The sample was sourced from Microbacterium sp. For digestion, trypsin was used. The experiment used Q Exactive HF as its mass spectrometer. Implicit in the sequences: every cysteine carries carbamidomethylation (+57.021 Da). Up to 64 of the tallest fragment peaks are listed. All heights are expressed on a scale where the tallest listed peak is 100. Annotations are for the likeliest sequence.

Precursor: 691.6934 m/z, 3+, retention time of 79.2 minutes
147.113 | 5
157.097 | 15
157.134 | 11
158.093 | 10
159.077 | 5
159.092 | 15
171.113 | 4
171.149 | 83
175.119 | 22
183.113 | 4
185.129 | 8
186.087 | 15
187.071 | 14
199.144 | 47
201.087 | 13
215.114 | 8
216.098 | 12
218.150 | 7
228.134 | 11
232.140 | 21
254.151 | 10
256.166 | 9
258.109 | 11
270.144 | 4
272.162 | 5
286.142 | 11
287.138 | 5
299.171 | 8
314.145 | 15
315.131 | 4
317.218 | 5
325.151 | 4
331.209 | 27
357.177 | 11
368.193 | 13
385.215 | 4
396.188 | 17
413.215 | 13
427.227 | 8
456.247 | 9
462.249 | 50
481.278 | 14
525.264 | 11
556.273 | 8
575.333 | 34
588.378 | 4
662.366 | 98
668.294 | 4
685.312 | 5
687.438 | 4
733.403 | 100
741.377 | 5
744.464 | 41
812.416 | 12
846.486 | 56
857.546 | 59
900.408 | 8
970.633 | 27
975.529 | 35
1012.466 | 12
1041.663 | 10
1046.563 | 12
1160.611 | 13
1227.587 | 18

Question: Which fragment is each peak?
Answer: y1 (175.119), y2 (232.140), y3 (331.209), y4 (462.249), y5 (575.333), y6 (662.366), y7 (733.403), y8 (846.486), y9 (975.529), y10 (1046.563), y11 (1160.611), b2 (199.144), b3 (256.166), b5 (456.247), b8 (741.377), b9 (812.416), b13 (1227.587), y1-NH3 (158.093), y2-NH3 (215.114), b6-H2O (525.264), a2 (171.149), internal LA-CO (157.134), internal AS (159.077), internal LA (185.129), internal NA (186.087), internal GE (187.071), internal EA (201.087), internal TN (216.098), internal LAS-H2O (254.151), internal GEA (258.109), internal PTA (270.144), internal LAS (272.162), internal VGE (286.142), internal ATN (287.138), internal NAE (315.131), internal VGEA (357.177), internal PTATNA (556.273)

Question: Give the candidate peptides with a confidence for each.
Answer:
- VVGEASPTATNAELASLMVGR (prob. 99%)
Probably co-isolated: VGANAILGVSLAVAK/2 at m/z 691.92, with y1 (147.113), b2 (157.097), y2 (218.150), b3 (228.134), y3 (317.218), b5 (413.215), y7 (687.438), y8 (744.464), y9 (857.546), y10 (970.633), y11 (1041.663)